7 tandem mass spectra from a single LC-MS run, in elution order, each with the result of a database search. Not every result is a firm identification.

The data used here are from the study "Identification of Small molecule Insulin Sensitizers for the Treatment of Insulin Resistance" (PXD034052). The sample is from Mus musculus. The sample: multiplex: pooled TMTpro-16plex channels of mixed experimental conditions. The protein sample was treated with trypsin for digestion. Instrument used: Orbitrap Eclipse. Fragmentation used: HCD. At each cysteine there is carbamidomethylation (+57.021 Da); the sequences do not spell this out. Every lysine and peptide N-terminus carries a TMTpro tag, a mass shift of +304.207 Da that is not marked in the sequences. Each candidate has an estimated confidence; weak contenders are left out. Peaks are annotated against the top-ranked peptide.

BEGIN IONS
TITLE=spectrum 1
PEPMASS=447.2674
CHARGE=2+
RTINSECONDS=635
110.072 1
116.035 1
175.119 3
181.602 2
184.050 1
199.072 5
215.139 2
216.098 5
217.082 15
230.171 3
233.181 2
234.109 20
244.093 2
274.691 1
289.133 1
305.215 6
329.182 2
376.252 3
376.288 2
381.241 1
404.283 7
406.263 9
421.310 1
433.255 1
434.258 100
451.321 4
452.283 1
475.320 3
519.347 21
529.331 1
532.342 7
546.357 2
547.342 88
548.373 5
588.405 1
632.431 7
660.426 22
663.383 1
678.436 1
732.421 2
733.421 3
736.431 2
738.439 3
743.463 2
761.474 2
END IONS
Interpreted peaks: no assignments
Putative peptide: unidentified

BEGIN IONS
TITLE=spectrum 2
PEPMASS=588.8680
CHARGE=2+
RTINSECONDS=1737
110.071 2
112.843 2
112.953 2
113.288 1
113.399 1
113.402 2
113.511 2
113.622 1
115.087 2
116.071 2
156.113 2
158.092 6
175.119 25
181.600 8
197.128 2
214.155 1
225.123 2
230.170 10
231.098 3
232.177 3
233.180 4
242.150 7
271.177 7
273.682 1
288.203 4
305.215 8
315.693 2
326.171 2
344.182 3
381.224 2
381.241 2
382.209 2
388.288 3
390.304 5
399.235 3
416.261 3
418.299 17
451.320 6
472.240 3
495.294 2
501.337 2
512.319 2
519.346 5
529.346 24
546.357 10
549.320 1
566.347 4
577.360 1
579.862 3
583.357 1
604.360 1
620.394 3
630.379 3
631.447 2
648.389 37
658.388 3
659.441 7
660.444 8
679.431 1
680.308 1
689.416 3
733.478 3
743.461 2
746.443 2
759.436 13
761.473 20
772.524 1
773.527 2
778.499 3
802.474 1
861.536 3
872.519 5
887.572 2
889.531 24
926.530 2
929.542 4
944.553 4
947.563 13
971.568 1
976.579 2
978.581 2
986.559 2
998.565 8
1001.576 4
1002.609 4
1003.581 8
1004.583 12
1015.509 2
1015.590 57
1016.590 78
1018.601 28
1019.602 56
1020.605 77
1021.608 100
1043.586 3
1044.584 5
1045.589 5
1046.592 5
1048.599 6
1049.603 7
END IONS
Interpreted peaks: 175.119 -> y1 +R, 288.203 -> y2 +L, 416.261 -> y3 +Q, 529.346 -> y4 +L, 658.388 -> y5 +E, 759.436 -> y6 +T, 418.299 -> b1 +L, 519.346 -> b2 +T, 648.389 -> b3 +E, 761.473 -> b4 +L, 889.531 -> b5 +Q, 1002.609 -> b6 +L, 158.092 -> y1-NH3, 271.177 -> y2-NH3, 399.235 -> y3-NH3, 512.319 -> y4-NH3, 501.337 -> b2-H2O, 630.379 -> b3-H2O, 743.461 -> b4-H2O, 390.304 -> a1, 620.394 -> a3, 733.478 -> a4, 861.536 -> a5, 579.862 -> p-H2O^2+, 326.171 -> int TEL-H2O, 344.182 -> int TEL, 472.240 -> int TELQ, 305.215 -> intact tag
Putative peptide: LTELQLR
Estimated confidence: fairly high
Alternatives: none
Error: +1.3 ppm

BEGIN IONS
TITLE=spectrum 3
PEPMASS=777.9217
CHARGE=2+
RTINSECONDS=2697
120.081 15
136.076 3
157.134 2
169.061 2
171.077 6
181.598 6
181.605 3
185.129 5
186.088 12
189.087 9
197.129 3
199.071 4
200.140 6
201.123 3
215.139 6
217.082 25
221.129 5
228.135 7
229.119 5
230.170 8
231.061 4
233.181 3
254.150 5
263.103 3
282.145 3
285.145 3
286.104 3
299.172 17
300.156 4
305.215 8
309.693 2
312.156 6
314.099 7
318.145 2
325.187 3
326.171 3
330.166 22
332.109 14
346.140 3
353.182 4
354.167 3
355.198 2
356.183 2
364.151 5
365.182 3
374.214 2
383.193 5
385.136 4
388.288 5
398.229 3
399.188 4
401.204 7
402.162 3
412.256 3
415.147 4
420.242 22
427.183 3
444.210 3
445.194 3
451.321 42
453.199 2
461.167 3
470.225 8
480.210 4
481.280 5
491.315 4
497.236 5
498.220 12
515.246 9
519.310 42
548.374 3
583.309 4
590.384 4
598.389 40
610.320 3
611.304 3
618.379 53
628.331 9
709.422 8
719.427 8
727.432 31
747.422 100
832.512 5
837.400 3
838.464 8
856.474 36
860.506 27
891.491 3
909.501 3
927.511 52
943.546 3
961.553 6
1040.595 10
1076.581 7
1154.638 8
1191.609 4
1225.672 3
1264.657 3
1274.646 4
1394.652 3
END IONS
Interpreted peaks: no assignments
Putative peptide: no reliable match

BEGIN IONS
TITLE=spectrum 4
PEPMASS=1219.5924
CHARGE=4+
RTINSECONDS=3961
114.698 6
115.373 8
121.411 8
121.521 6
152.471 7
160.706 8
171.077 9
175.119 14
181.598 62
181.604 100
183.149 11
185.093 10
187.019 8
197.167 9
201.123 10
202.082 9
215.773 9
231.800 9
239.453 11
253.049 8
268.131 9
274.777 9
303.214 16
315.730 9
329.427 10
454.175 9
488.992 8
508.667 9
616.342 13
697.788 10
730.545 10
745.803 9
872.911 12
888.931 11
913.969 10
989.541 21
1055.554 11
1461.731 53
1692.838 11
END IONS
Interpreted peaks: no assignments
Putative peptide: unknown

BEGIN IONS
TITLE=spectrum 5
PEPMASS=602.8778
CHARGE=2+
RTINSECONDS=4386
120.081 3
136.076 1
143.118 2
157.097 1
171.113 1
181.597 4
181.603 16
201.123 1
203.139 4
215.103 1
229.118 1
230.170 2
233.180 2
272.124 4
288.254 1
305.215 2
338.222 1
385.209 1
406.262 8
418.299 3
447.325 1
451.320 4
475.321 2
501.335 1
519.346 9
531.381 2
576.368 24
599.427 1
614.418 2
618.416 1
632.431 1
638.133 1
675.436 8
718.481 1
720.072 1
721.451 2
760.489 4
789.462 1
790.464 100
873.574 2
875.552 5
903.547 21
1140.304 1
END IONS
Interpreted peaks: no assignments
Putative peptide: unknown

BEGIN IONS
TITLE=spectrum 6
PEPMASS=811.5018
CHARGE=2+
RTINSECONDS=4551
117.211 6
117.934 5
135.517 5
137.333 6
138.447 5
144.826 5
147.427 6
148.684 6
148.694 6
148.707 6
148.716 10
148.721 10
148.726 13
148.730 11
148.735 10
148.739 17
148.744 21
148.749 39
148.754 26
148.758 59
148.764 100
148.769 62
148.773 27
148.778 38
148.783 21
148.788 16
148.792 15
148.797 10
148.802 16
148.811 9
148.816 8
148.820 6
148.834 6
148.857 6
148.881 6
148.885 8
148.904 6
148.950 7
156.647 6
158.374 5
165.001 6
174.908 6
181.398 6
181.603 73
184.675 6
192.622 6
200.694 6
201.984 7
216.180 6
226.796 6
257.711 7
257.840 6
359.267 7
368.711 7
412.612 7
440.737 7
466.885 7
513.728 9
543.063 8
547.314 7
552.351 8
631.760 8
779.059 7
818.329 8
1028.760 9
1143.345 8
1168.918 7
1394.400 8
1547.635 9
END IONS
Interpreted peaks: no assignments
Putative peptide: unknown

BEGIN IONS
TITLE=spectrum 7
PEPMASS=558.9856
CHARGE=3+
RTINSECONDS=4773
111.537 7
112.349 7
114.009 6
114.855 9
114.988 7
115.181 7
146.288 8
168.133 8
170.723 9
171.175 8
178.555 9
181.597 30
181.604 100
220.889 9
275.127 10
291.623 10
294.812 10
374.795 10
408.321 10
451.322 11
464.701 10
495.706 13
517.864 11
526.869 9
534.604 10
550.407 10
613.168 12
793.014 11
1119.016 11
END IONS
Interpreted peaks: no assignments
Putative peptide: no peptide assigned